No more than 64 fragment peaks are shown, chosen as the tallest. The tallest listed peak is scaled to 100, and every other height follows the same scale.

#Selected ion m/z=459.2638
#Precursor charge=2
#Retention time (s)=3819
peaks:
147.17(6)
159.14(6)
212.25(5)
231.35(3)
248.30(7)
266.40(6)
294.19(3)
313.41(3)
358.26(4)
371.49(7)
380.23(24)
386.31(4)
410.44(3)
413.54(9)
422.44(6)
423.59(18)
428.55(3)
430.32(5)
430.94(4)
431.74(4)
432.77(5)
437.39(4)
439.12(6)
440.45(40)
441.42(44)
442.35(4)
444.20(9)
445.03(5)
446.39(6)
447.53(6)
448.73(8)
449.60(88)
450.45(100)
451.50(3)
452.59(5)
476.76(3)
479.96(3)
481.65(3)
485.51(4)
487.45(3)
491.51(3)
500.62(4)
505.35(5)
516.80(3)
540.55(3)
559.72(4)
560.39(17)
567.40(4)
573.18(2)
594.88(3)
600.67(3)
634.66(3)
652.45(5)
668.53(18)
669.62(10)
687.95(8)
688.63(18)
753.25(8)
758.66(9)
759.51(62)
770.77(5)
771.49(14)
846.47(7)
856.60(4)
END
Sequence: ASKAYLHK
Confidence: 50%
Measured neutral mass: 916.513 Da
Peak annotations: y1 +K at 147.17, y4 +YLH at 560.39, y6 +KA at 759.51, y7 +S at 846.47, b2 +AS at 159.14, b4 +KA at 358.26, b7 +YLH at 771.49, y6(2+) or y3-NH3 at 380.23, precursor-H2O(2+) at 450.45

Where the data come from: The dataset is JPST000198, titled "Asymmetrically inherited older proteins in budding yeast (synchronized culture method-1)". Taxon: Saccharomyces cerevisiae. Experimental condition: material: mother cells; treatment: alpha-factor synchronization; time: one cell cycle after G1 release; fraction: fraction 23. Proteins were subjected to digestion with trypsin. The data come from LTQ Orbitrap. Fragments were measured at unit resolution, so match them within 0.5 m/z.